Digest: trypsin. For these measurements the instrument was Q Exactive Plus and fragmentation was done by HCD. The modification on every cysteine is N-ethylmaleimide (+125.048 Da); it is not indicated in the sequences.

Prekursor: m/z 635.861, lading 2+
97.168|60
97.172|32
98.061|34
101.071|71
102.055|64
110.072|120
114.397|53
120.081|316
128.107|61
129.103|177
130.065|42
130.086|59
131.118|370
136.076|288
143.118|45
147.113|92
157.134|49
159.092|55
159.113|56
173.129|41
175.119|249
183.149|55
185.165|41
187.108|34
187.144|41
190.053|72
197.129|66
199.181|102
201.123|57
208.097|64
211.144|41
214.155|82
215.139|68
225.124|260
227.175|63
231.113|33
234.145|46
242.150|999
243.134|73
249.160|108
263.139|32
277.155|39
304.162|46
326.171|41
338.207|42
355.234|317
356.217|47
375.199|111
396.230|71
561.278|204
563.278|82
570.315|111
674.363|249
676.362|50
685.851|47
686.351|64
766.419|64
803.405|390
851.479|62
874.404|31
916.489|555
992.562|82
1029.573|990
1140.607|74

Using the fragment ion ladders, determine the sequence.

The precursor at m/z 635.861 with charge 2+ has a neutral mass of 1269.707 Da.

We read the y series from the C-terminus, starting from water plus a proton (19.018):
y1 175.119: +156.101 = R
y2 304.162: +129.043 = E
y3 375.199: +71.037 = A
y4 561.278: +186.079 = W
y5 674.363: +113.085 = L/I
y6 803.405: +129.042 = E
y7 916.489: +113.084 = L/I
y8 1029.573: +113.084 = L/I
End of the y ladder to MH+: 241.14 = a gap that fits L/I + Q (order open)

With a proton (1.007) as the starting point, the b ladder from the N-terminus reads:
b2 242.150: +241.143 = a gap that fits L/I + Q (order open)
b3 355.234: +113.084 = L/I

Together the steps give (241.143 Da)LLELWAER, with each open stretch written as its mass. I and L are not distinguished.

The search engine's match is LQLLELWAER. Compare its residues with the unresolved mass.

LQ weighs 241.143, for the gap of 241.143.
The peptide's calculated mass is 1269.708 Da.

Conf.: firm, 99%
Explained peaks:
Imm-Q: 101.071
Imm-E: 102.055
Imm-W: 159.092
y1: 175.119
int. LL-CO: 199.181
a2: 214.155
int. LE-CO: 215.139
b2-NH3: 225.124
int. LL: 227.175
b2: 242.150
int. LE: 243.134
y2: 304.162
b3-NH3: 338.207
b3: 355.234
int. LLE: 356.217
y3: 375.199
y4: 561.278
y9-H2O(2+): 570.315
y5: 674.363
y6: 803.405
y7: 916.489
y8: 1029.573
y9-NH3: 1140.607